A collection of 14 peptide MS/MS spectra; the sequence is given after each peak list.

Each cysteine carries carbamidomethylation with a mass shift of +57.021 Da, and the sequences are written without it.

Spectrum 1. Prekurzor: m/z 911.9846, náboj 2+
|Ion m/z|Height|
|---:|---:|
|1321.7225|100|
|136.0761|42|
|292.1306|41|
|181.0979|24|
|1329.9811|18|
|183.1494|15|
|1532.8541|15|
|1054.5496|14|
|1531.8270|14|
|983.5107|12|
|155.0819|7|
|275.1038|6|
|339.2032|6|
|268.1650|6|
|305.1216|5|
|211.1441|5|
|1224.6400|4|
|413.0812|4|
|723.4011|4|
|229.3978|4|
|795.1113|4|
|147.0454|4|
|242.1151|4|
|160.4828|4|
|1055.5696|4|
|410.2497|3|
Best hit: YQPLPGLAAALESFAFK (strong, 90%)
Annotation:
imm. Y 136.0761
internal-PG 155.0819
internal-PL-28 183.1494
internal-PL 211.1441
internal-LPG 268.1650
b2-17 275.1038
b2 292.1306
y9 983.5107
y10 1054.5496
b12 1224.6400
y13 1321.7225
y15 1531.8270

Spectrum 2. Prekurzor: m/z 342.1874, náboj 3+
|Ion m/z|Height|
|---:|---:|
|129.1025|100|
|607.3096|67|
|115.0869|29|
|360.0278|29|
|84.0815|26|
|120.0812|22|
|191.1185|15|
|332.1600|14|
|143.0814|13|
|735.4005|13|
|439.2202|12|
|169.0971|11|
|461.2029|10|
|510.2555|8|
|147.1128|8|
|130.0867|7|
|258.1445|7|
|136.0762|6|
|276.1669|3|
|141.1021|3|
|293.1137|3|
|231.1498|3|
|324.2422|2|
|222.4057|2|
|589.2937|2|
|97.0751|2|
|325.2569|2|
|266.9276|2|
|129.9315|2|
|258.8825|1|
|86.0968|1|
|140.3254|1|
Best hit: AAFKPAYEK (very strong, 99%)
Annotation:
imm. K-17 84.0815
a2 115.0869
imm. F 120.0812
y1-18 129.1025
y1-17 130.0867
imm. Y 136.0762
internal-PA-28 141.1021
b2 143.0814
y1 147.1128
internal-PA 169.0971
y2-18 258.1445
internal-YE 293.1137
internal-PAY 332.1600
y3 439.2202
internal-PAYE 461.2029
y4 510.2555
y5-18 589.2937
y5 607.3096
y6 735.4005

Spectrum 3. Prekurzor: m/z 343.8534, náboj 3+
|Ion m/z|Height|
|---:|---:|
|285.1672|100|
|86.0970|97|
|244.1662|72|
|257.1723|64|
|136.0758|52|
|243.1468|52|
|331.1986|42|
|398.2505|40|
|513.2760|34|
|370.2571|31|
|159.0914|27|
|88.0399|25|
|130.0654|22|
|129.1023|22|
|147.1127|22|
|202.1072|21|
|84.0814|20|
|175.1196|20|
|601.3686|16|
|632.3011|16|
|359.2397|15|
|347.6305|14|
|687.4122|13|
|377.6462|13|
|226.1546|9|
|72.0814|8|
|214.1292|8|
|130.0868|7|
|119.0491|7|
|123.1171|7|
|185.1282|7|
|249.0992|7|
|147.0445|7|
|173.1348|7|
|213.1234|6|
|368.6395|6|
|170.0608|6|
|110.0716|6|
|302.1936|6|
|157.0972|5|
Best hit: RGAIDWSPK (very strong, 99%)
Annotation:
imm. K-17 84.0814
imm. L/I 86.0970
imm. D 88.0399
y1-18 129.1023
y1-17 130.0868
y1 147.1127
y3-18^2+ 157.0972
imm. W 159.0914
internal-AI 185.1282
b2 214.1292
y2-18 226.1546
y2 244.1662
a3 257.1723
b3 285.1672
y3 331.1986
a4 370.2571
b4 398.2505
b5 513.2760
y5 632.3011

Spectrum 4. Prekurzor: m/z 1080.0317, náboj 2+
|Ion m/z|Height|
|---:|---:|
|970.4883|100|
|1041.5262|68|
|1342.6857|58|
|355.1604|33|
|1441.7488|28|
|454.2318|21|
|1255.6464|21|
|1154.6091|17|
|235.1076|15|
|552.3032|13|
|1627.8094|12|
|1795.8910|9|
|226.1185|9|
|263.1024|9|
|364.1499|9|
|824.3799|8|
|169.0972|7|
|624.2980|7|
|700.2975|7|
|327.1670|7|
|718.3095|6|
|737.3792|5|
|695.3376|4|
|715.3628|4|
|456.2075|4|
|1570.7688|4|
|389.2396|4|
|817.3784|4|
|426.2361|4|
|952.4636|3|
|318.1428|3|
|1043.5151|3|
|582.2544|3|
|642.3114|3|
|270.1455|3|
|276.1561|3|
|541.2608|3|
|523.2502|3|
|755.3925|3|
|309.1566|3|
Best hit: DFTPAGEVSTIAPGTYYLEK (very strong, 99%)
Annotation:
internal-PA 169.0972
internal-PAG 226.1185
a2 235.1076
b2 263.1024
internal-TPA 270.1455
y2 276.1561
internal-TPAG 327.1670
internal-PAGE 355.1604
b3 364.1499
y3 389.2396
internal-PAGEV 454.2318
internal-PAGEVS 541.2608
y4 552.3032
internal-PGTYY 582.2544
internal-PGTYYL 695.3376
b7-18 700.2975
y5 715.3628
b7 718.3095
b8 817.3784
y8-18 952.4636
y8 970.4883
y9 1041.5262
y10 1154.6091
y11 1255.6464
y12 1342.6857
y13 1441.7488
y14 1570.7688
y15 1627.8094
y17 1795.8910

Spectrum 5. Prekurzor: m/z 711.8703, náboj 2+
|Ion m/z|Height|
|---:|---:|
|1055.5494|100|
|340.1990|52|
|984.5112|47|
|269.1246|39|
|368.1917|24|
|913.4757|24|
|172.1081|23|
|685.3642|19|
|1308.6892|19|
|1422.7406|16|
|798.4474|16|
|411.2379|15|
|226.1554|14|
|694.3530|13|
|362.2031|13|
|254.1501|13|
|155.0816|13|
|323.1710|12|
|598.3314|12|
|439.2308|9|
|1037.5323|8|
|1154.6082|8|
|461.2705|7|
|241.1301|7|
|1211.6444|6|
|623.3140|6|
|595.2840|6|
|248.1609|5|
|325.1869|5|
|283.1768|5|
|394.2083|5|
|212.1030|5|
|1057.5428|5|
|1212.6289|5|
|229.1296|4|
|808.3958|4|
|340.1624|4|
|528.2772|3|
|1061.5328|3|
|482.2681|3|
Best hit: GGPGVAADISHVNTK (very strong, 99%)
Annotation:
internal-GP 155.0816
b3 212.1030
a4 241.1301
y2 248.1609
internal-PGV 254.1501
b4 269.1246
internal-PGVA 325.1869
a5 340.1990
y3 362.2031
b5 368.1917
a6 411.2379
b6 439.2308
y4 461.2705
y10^2+ 528.2772
y5 598.3314
y6 685.3642
y7 798.4474
y8 913.4757
y9 984.5112
y10-18 1037.5323
y10 1055.5494
b12 1061.5328
y11 1154.6082
y12 1211.6444
y13 1308.6892
p 1422.7406

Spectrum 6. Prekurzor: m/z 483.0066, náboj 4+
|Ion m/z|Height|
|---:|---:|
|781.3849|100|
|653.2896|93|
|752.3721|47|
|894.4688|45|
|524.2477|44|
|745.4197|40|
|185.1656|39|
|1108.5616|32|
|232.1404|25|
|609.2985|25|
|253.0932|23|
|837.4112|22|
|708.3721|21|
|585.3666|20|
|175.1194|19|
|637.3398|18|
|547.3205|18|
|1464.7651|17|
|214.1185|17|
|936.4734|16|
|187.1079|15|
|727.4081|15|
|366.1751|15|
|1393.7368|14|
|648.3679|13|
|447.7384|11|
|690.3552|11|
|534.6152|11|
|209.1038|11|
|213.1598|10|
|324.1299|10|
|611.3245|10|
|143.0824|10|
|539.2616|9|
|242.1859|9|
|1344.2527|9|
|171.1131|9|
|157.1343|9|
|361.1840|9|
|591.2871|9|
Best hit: VLDHATALDVLKEYEGR (very strong, 99%)
Annotation:
y1 175.1194
a2 185.1656
internal-HA 209.1038
b2 213.1598
y2 232.1404
internal-LK 242.1859
internal-DH 253.0932
internal-DHA 324.1299
y3 361.1840
internal-LDH 366.1751
y7^2+ 447.7384
y4 524.2477
y14^3+ 534.6152
y10^2+ 611.3245
y5 653.2896
b7-18 690.3552
b7 708.3721
y6 781.3849
y7 894.4688
b9 936.4734
y9 1108.5616
y12 1393.7368
y13 1464.7651

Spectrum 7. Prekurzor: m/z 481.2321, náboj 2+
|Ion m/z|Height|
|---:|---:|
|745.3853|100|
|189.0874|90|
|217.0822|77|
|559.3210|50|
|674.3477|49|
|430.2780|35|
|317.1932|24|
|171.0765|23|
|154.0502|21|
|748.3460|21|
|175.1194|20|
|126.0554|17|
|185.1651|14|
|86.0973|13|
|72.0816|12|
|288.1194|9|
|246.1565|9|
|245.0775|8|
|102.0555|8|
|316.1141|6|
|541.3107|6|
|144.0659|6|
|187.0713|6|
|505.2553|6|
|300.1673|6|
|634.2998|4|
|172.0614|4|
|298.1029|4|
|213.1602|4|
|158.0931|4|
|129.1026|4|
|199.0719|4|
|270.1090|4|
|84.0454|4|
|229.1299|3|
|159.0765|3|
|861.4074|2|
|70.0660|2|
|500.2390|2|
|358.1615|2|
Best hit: SEADELAAR (very strong, 99%)
Annotation:
imm. E-18 84.0454
imm. L/I 86.0973
imm. E 102.0555
y1-17 158.0931
internal-AD-28 159.0765
y1 175.1194
internal-AD 187.0713
a2 189.0874
b2-18 199.0719
b2 217.0822
y2-17 229.1299
internal-DE 245.0775
y2 246.1565
b3-18 270.1090
b3 288.1194
internal-EAD-18 298.1029
y3-17 300.1673
internal-EAD 316.1141
y3 317.1932
internal-DEL 358.1615
y4 430.2780
y5-18 541.3107
y5 559.3210
y6 674.3477
y7 745.3853

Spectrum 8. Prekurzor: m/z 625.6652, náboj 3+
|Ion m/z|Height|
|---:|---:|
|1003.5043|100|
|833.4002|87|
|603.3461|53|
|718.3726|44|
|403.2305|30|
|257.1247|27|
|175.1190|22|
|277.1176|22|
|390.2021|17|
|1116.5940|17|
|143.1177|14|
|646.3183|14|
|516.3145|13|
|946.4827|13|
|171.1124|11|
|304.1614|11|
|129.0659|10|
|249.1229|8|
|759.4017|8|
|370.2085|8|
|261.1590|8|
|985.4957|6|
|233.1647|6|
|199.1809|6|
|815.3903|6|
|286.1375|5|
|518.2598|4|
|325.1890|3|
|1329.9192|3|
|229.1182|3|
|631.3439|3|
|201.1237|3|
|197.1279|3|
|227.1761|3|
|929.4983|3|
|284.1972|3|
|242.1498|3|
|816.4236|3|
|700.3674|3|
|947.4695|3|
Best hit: GAQIFEILGLDDSIVER (very strong, 99%)
Annotation:
b2 129.0659
internal-LG-28 143.1177
internal-LG 171.1124
y1 175.1190
internal-IL-28 199.1809
internal-SI 201.1237
internal-IL 227.1761
internal-LD 229.1182
internal-IF-28 233.1647
internal-QI 242.1498
internal-FE-28 249.1229
b3 257.1247
internal-IF 261.1590
internal-FE 277.1176
internal-ILG 284.1972
internal-GLD 286.1375
y2 304.1614
b4 370.2085
internal-IFE 390.2021
y3 403.2305
y4 516.3145
internal-QIFE 518.2598
y5 603.3461
b6 646.3183
y6-18 700.3674
y6 718.3726
b7 759.4017
y7-18 815.3903
y7 833.4002
y8 946.4827
y9-18 985.4957
y9 1003.5043
y10 1116.5940

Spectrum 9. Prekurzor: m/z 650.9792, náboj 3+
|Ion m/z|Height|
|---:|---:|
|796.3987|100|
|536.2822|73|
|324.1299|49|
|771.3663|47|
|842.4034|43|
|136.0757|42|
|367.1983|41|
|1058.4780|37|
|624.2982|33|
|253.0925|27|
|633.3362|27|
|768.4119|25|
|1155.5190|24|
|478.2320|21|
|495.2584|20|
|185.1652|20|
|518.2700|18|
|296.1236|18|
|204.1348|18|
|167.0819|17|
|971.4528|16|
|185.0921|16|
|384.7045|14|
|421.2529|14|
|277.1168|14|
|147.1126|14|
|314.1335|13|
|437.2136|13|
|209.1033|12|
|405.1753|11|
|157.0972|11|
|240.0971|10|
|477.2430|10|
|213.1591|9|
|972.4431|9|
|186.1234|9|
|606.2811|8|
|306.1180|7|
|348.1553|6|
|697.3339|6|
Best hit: VIAHDPYPSEAFEQYGK (very strong, 99%)
Annotation:
imm. Y 136.0757
y1 147.1126
internal-PS-28 157.0972
internal-PS-18 167.0819
internal-PS 185.0921
a2 185.1652
y2-18 186.1234
y2 204.1348
internal-AH 209.1033
b2 213.1591
internal-HD 253.0925
internal-FE 277.1168
internal-PSE-18 296.1236
internal-PSE 314.1335
internal-AHD 324.1299
internal-YPS 348.1553
y3 367.1983
internal-FEQ 405.1753
b4 421.2529
internal-IAHD 437.2136
y4-18 477.2430
y4-17 478.2320
y4 495.2584
b5-18 518.2700
b5 536.2822
y5-18 606.2811
y5 624.2982
b6 633.3362
y6 771.3663
b7 796.3987
y7 842.4034
y8 971.4528
y9 1058.4780
y10 1155.5190

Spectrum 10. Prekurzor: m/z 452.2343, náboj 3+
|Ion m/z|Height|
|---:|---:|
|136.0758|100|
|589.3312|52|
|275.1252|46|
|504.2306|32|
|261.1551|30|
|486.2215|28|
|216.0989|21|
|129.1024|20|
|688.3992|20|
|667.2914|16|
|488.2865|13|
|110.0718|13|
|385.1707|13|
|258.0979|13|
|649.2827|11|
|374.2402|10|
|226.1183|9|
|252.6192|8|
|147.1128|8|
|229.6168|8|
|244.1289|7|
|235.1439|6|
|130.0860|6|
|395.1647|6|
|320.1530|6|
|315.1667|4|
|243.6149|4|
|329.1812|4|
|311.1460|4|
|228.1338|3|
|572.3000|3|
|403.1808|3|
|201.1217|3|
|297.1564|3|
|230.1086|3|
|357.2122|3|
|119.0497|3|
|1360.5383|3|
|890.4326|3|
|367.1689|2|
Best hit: HHQTYVTNLNK (very strong, 99%)
Annotation:
imm. H 110.0718
y1-18 129.1024
y1-17 130.0860
imm. Y 136.0758
y1 147.1128
internal-VT 201.1217
internal-TN 216.0989
internal-NL 228.1338
b4-18^2+ 243.6149
y2-17 244.1289
b4^2+ 252.6192
y2 261.1551
b2 275.1252
internal-VTN-18 297.1564
internal-VTN 315.1667
internal-TNL 329.1812
y3-17 357.2122
y3 374.2402
b3-18 385.1707
b3 403.1808
b4-18 486.2215
y4 488.2865
b4 504.2306
y5-17 572.3000
y5 589.3312
b5-18 649.2827
b5 667.2914
y6 688.3992

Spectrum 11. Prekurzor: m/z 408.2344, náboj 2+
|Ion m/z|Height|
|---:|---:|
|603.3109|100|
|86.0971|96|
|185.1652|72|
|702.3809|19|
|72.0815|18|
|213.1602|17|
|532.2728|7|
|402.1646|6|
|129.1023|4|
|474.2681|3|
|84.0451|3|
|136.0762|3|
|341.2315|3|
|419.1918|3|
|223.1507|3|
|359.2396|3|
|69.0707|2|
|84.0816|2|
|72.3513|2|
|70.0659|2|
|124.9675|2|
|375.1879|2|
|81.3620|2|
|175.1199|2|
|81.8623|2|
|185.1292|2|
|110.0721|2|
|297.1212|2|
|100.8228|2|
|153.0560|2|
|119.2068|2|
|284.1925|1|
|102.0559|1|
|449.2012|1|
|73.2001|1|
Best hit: IVALRDE (strong, 95%)
Annotation:
imm. V 72.0815
imm. E-18 84.0451
imm. L/I 86.0971
imm. E 102.0559
internal-AL 185.1292
a2 185.1652
b2 213.1602
internal-ALR 341.2315
y3-17 402.1646
y3 419.1918
y4 532.2728
y5 603.3109
y6 702.3809

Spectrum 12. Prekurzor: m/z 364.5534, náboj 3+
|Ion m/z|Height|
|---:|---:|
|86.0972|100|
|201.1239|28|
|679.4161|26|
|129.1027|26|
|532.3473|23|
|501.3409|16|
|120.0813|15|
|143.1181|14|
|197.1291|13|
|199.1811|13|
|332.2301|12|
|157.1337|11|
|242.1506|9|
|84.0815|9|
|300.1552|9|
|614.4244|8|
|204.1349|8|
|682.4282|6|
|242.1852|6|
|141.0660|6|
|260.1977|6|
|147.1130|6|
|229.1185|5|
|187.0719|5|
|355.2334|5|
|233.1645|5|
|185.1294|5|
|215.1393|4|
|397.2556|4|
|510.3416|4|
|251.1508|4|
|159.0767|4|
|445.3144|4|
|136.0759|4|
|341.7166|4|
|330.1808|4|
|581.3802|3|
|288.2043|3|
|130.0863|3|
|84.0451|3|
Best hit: LADLFSLKGK (very strong, 99%)
Annotation:
imm. K-17 84.0815
imm. L/I 86.0972
imm. F 120.0813
y1-18 129.1027
y1-17 130.0863
y1 147.1130
a2 157.1337
internal-AD-28 159.0767
b2 185.1294
internal-AD 187.0719
internal-SL 201.1239
y2 204.1349
internal-DL 229.1185
internal-LK 242.1852
b3 300.1552
y3 332.2301
y4 445.3144
y5 532.3473
y6 679.4161

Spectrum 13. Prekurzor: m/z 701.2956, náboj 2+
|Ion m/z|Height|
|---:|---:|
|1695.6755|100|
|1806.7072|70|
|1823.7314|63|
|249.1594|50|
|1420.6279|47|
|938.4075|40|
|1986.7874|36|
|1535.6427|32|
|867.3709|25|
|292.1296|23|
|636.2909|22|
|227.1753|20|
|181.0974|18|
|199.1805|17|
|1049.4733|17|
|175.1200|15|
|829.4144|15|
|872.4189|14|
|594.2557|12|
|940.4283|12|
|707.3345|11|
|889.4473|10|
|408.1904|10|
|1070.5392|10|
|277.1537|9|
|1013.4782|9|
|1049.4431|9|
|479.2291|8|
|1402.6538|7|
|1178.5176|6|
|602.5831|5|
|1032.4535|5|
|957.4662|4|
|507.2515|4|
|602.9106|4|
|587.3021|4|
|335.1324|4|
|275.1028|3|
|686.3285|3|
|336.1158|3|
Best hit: GDYQACIDACTK (very strong, 99%)
Annotation:
b3 336.1158
y3 408.1904
y4 479.2291
y5 594.2557
y6 707.3345
y7 867.3709
y8 938.4075
y9-17 1049.4431

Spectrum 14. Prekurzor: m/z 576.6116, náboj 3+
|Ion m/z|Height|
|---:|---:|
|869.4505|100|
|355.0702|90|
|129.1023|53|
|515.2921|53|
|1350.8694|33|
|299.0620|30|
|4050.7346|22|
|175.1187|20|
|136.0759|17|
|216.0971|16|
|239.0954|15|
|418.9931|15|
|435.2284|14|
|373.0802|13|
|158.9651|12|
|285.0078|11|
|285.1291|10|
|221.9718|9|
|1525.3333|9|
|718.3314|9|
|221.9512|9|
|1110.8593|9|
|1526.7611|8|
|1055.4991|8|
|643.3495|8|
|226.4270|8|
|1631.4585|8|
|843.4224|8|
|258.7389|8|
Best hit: ISQENTGEPEQPKDR (strong, 90%)
Annotation:
y1 175.1187
y7^2+ 435.2284
y4 515.2921
y5 643.3495
y7 869.4505
y9 1055.4991

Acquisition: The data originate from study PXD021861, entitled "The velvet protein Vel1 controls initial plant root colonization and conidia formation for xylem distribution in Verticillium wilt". In terms of species, the sample is from Verticillium dahliae JR2. Digestion was done with trypsin. The experiment used Q Exactive HF as its mass spectrometer. Where isotope peaks gave a fragment's charge, it was converted to its singly charged m/z.